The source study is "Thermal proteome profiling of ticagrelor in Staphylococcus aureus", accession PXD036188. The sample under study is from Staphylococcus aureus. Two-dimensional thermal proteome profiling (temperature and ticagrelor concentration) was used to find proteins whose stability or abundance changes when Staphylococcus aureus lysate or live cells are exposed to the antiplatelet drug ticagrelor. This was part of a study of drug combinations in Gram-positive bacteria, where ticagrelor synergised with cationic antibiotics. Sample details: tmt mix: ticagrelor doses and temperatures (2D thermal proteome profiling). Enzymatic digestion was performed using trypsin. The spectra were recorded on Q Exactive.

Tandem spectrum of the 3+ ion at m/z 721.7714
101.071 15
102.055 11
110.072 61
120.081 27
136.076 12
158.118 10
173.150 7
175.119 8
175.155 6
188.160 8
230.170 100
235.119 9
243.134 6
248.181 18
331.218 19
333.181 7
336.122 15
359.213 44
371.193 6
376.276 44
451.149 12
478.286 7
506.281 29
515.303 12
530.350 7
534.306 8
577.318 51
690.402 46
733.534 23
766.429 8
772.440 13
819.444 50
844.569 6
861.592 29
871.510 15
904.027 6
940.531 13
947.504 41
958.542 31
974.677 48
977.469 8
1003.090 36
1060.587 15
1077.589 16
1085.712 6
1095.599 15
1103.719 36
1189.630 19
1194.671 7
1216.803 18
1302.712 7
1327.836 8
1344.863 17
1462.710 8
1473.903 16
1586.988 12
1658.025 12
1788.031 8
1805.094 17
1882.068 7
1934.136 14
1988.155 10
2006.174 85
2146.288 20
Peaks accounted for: 376.276 [y1]; 733.534 [y2]; 861.592 [y3]; 974.677 [y4]; 1103.719 [y5]; 1216.803 [y6]; 1344.863 [y7]; 1473.903 [y8]; 1586.988 [y9]; 1658.025 [y10]; 1805.094 [y11]; 359.213 [b1]; 506.281 [b2]; 577.318 [b3]; 690.402 [b4]; 819.444 [b5]; 947.504 [b6]; 1060.587 [b7]; 1189.630 [b8]; 1302.712 [b9]; 1788.031 [b11]; 844.569 [y3-NH3]; 1085.712 [y5-H2O]; 1327.836 [y7-NH3]; 331.218 [a1]; 478.286 [a2]; 243.134 [internal-LE]; 371.193 [internal-LEQ]; 101.071 [Imm-Q]; 102.055 [Imm-E]; 120.081 [Imm-F]; 230.170 [cleaved tag]
Proposed peptides: {"(tmt)-EFALEQIELQK(tmt)K(tmt)": "secure, 99%"}
Monoisotopic mass: 2162.2919 Da
Precursor mass error: +0.2 ppm
Share of listed intensity explained: 61%
Bond coverage: 11 of 11
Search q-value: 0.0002
Neutral mass: 2162.292 Da